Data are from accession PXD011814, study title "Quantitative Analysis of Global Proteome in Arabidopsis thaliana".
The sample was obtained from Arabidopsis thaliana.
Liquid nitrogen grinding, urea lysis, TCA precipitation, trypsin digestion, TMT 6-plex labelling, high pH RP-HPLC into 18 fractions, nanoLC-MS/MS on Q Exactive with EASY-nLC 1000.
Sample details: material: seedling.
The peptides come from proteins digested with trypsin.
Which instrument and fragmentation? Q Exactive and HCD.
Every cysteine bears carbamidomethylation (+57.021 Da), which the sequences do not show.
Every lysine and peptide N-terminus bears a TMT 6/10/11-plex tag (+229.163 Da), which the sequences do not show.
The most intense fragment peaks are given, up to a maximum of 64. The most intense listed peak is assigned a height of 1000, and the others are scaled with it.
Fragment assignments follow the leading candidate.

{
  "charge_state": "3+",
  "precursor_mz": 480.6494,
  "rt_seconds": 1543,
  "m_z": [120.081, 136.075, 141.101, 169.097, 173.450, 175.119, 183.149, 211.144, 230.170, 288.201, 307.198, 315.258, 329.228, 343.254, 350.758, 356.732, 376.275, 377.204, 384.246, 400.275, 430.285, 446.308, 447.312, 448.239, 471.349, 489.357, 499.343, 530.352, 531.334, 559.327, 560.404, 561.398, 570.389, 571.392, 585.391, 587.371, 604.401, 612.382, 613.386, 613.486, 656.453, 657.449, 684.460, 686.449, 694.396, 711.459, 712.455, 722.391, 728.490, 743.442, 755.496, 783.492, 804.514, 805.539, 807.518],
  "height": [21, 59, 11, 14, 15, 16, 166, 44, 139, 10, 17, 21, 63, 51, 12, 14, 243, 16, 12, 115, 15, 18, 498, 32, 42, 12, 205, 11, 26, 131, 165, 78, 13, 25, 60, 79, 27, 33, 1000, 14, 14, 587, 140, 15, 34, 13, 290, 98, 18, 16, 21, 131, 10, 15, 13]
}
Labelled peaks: 141.101 [internal AP-28]; 169.097 [internal AP]; 183.149 [internal PI-28]; 211.144 [internal PI]; 230.170 [intact tag]; 315.258 [a(1)]; 329.228 [y(4)(2+)]; 343.254 [b(1)]; 376.275 [y(1)]; 400.275 [b(2)]; 430.285 [y(2)-17]; 447.312 [y(2)]; 471.349 [a(3)]; 499.343 [b(3)]; 585.391 [a(4)]; 613.386 [b(4)]; 657.449 [y(4)]; 684.460 [a(5)]; 711.459 [y(5)-17]; 712.455 [b(5)]; 728.490 [y(5)]; 755.496 [a(6)]; 783.492 [b(6)]
Top hit: LGVNVAPIAK (prob. 99%)
PTMs: only the fixed ones; Formula: C61[13C]8H120N14[15N]2O16; Theoretical neutral mass: 1438.9277 Da; Share of listed intensity explained: 78%; Cleavages seen: 8 of 9; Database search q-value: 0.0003; Precursor neutral mass: 1438.926 Da; Residues the ladder does not order: P7-I8